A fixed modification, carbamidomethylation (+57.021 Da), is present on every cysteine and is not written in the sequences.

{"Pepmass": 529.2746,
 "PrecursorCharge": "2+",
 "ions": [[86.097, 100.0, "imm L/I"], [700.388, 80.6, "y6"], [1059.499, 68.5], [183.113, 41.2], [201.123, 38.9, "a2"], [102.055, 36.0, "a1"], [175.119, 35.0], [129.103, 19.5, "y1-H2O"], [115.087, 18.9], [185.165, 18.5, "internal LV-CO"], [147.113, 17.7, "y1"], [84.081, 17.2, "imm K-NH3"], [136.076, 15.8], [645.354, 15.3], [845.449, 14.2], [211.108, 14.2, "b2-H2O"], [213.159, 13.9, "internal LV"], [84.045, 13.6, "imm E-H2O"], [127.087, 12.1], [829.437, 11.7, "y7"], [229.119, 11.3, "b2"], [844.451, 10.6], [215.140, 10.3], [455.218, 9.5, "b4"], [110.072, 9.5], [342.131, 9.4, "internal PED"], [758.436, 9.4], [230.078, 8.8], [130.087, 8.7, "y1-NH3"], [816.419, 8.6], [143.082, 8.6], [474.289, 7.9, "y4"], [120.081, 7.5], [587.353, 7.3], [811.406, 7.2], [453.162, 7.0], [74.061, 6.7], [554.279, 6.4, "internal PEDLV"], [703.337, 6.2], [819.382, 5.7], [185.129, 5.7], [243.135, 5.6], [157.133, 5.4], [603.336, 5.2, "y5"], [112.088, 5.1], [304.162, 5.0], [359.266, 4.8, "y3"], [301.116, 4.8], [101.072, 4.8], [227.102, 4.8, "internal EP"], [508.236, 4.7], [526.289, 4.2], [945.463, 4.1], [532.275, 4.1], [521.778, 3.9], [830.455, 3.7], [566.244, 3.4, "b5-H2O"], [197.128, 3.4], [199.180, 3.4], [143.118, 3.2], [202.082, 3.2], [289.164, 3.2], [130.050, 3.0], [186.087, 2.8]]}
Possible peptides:
  EVEPEDLVK - near certain, 99%
Monoisotopic mass: 1056.5339 Da; Share of listed intensity explained: 52%; Bonds covered: 6 of 8; Protein match: ATP-dependent Clp protease ATP-binding subunit ClpX (clpX, Q9I2U0); Protein's organism: Pseudomonas aeruginosa; Measured neutral mass: 1056.535 Da; Residues whose order the peaks leave open: E1-V2, L7-V8

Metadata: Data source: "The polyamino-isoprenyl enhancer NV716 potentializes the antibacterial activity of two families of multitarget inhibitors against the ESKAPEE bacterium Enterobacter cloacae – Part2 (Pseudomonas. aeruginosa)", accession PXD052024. Taxon: Pseudomonas aeruginosa BWHPSA046. Recorded for this sample: strain: PAO1; material: total cell lysate; extract: streptavidin enrichment of desthiobiotin-clicked proteins. Proteins were proteolysed with trypsin. MS used: Q Exactive Plus. The software merged each recognised isotope cluster into one peak at charge 1.